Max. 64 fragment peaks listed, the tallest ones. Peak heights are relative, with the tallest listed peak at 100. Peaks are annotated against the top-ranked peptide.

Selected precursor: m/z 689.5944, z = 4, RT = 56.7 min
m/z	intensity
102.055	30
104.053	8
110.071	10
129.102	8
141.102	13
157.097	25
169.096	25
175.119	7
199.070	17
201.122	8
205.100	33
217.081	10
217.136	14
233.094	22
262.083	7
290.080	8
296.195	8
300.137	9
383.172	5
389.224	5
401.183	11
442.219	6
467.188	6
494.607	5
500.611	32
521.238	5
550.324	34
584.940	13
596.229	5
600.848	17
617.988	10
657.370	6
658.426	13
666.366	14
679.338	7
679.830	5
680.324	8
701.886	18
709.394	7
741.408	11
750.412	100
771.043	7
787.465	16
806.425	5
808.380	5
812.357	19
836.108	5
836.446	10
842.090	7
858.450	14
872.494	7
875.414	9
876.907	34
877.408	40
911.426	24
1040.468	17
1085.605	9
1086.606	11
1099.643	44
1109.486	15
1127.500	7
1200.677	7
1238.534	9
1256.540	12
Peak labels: y1 +R = 175.119, y6 = 658.426, y7 +E = 787.465, y10 +PSK = 1099.643, y10²⁺ = 550.324, y11²⁺ +T = 600.848, y12²⁺ +M = 666.366, y13²⁺ +A = 701.886, y14²⁺ +P = 750.412, y14³⁺ = 500.611, y16²⁺ +SE = 858.450, y21³⁺ = 771.043, b2 +TM = 233.094, b7 = 812.357, b8 +V = 911.426, b9 +E = 1040.468, b10 +S = 1127.500, b11 +E = 1256.540, y14-H2O²⁺ = 741.408, y15-NH3²⁺ = 806.425, b10-H2O = 1109.486, b11-H2O = 1238.534, a2 = 205.100, int(PA-CO) = 141.102, int(PA) = 169.096, int(ES-H2O) = 199.070, int(ES) = 217.081, int(PAM) = 300.137, int(PAMT) = 401.183, int(VHDD) = 467.188, Imm-E = 102.055, Imm-M = 104.053, Imm-H = 110.071
Interpretation: TMIVHDDVESEPAMTPSKEGTLIVR (firm)
Calculated mass: 2754.3568 Da
Error: -3.0 ppm
Intensity explained: 67%
Protein's organism: Homo sapiens
Measured neutral mass: 2754.348 Da
Residues whose order the peaks leave open: T1-M2, I3-V4, H5-D7, P16-K18, G20-V24

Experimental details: organism=Homo sapiens. Enzyme: trypsin. These are HCD spectra.